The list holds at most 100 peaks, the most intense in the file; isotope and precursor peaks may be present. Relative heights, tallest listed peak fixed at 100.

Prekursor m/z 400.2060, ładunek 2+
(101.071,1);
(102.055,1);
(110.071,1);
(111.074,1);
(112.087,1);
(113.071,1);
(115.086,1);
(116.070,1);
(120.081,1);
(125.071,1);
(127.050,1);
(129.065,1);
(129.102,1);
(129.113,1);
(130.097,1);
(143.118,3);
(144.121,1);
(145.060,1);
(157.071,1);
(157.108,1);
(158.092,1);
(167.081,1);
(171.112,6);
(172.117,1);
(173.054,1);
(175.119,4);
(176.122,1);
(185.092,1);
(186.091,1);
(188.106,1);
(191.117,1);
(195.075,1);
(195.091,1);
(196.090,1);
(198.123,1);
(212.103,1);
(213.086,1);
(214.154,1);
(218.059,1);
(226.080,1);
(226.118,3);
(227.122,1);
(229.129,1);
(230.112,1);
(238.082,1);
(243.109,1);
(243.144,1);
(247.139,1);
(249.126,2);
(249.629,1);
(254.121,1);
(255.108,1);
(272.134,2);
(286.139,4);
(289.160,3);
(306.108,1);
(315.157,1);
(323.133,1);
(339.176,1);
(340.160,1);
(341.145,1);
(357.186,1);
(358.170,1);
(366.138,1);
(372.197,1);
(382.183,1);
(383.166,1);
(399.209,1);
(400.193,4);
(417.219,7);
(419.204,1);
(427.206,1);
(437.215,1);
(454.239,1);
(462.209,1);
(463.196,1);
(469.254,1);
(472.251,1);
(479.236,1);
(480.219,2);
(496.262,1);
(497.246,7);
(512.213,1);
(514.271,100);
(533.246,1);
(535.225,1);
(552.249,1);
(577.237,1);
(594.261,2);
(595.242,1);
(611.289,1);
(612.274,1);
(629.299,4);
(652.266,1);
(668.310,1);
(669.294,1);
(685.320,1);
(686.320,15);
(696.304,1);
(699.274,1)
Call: LGDPQNR
Posterior probability: 0.99
Mass error: -1.2 ppm
Bonds covered: 6 of 6
Residues whose order the peaks leave open: none
Matched peaks: y1 +R = 175.119, y2 +N = 289.160, y3 +Q = 417.219, y4 +P = 514.271, y5 +D = 629.299, y6 +G = 686.320, b2 +LG = 171.112, b3 +D = 286.139, y1-H2O = 157.108, y1-NH3 = 158.092, y2-NH3 = 272.134, y3-H2O = 399.209, y4-H2O = 496.262, y4-NH3 = 497.246, y4-NH3++ = 249.126, y5-H2O = 611.289, y5-NH3 = 612.274, y6-H2O = 668.310, y6-NH3 = 669.294, a2 = 143.118, internal GD-CO = 145.060, internal GD = 173.054, internal DP-CO = 185.092, internal PQ-CO = 198.123, internal DP = 213.086, internal PQ = 226.118, internal QN = 243.109, internal PQN = 340.160, internal DPQ = 341.145, immonium Q = 101.071, immonium R-NH3 = 112.087, immonium R = 129.113, a2 isotope = 144.121, b2 isotope = 172.117, y1 isotope = 176.122, internal PQ isotope = 227.122, y4-NH3++ isotope = 249.629

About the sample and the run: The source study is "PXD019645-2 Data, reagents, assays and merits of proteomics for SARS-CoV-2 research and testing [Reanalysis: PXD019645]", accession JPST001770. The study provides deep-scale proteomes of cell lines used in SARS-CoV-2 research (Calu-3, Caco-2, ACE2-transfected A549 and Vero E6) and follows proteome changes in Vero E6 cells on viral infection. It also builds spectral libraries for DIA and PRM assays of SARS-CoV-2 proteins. Enzymatic digestion was performed using trypsin. Mass spectrometer used: Orbitrap Fusion Lumos.